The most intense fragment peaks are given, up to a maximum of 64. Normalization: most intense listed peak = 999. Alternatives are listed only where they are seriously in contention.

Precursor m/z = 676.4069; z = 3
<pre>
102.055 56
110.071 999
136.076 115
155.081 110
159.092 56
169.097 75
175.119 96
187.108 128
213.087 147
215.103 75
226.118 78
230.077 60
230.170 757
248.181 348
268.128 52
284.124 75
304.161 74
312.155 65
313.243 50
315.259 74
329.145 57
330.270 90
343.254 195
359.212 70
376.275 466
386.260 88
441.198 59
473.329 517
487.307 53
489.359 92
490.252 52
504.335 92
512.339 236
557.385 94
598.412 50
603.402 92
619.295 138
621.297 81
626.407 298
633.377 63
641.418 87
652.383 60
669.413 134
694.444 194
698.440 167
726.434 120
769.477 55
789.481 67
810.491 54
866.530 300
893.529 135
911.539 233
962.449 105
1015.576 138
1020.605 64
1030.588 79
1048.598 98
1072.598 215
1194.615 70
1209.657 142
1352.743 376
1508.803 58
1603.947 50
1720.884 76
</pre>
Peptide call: (+229.16)-LPSVPSTHLPAGPAPK(+229.16), probability 0.99
Mods: a TMT 6/10/11-plex tag on the N-terminus and a TMT 6/10/11-plex tag on K16
Elemental formula: C88[13C]8H157N21[15N]2O24
Precursor error: +0.4 ppm
Matched intensity: 50%
Backbone bonds with an ion: 11 of 15
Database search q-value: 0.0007
Protein: Charged multivesicular body protein 4a (CHMP4A, Q9BY43)
Taxon: Homo sapiens
Stretches of unproven order: P2-V4, P5-S6, P13-A14
Fragment annotation: 376.28 y1, 473.33 y2, 641.42 y4, 698.44 y5, 769.48 y6, 866.53 y7, 343.25 b1, 626.41 b4, 810.49 b6, 911.54 b7, 1048.60 b8, 893.53 b7-H2O, 1030.59 b8-H2O, 315.26 a1, 598.41 a4, 1020.61 a8, 226.12 internal-PAG, 110.07 H immonium, 230.17 intact tag

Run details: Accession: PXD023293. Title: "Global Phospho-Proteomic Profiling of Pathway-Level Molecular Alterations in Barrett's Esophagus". Sample: Homo sapiens. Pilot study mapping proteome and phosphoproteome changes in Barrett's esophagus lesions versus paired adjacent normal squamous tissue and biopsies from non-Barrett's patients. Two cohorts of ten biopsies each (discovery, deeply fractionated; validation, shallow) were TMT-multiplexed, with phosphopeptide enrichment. Conditions of this sample: material: esophageal biopsy; multiplexed: Barrett's esophagus, paired adjacent normal and non-Barrett's control biopsies. The digestion used trypsin. Acquired on Q Exactive HF-X. Peaks come from MaxQuant's processed lists, in which most multiply charged fragments are given as 1+.